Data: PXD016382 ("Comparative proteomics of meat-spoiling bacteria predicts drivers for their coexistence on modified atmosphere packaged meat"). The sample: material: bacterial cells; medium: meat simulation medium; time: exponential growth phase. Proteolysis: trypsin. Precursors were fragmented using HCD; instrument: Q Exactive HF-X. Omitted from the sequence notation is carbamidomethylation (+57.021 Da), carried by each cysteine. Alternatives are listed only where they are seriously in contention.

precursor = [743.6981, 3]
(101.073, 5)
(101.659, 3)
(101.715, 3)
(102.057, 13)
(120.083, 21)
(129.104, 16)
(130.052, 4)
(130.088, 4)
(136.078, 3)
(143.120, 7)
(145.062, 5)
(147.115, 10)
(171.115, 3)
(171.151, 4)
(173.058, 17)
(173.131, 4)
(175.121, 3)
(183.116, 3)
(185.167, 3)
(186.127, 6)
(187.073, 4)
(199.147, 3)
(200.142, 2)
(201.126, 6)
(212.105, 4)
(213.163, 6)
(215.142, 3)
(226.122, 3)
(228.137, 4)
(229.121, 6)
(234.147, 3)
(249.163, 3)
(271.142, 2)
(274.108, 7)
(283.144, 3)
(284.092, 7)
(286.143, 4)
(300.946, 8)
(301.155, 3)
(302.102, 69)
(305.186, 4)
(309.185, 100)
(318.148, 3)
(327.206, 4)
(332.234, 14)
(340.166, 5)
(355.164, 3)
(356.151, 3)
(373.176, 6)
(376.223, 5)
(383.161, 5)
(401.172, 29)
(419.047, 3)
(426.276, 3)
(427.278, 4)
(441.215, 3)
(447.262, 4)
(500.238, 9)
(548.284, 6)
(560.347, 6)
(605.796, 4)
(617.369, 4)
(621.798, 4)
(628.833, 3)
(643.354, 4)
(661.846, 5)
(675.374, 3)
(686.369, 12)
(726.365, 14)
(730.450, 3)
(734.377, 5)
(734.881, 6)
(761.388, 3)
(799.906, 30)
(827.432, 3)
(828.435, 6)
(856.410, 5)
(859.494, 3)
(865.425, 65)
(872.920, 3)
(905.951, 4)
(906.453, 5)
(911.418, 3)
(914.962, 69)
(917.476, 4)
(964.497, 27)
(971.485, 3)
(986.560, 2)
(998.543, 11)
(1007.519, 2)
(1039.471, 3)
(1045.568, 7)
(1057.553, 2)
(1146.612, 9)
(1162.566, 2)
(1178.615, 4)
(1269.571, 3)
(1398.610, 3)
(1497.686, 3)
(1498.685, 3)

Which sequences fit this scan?
  DGEVVMFENTRFEDIDGKK | 99%

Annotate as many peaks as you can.
immonium E	102.057
immonium F	120.083
y1-H2O	129.104
y1-NH3	130.088
a2	145.062
y1	147.115
internal VV-CO	171.151
b2	173.058
internal GK	186.127
internal GE	187.073
internal VV	199.147
internal EV-CO	201.126
internal EV	229.121
a3	274.108
b3-H2O	284.092
internal GEV	286.143
internal DGK	301.155
b3	302.102
y3	332.234
a4	373.176
b4-H2O	383.161
b4	401.172
y4	447.262
b5	500.238
y5	560.347
y11++	661.846
y6	675.374
y12++	726.365
y13++	799.906
y14-H2O++	856.410
y14++	865.425
y15-H2O++	905.951
y15-NH3++	906.453
y15++	914.962
y16++	964.497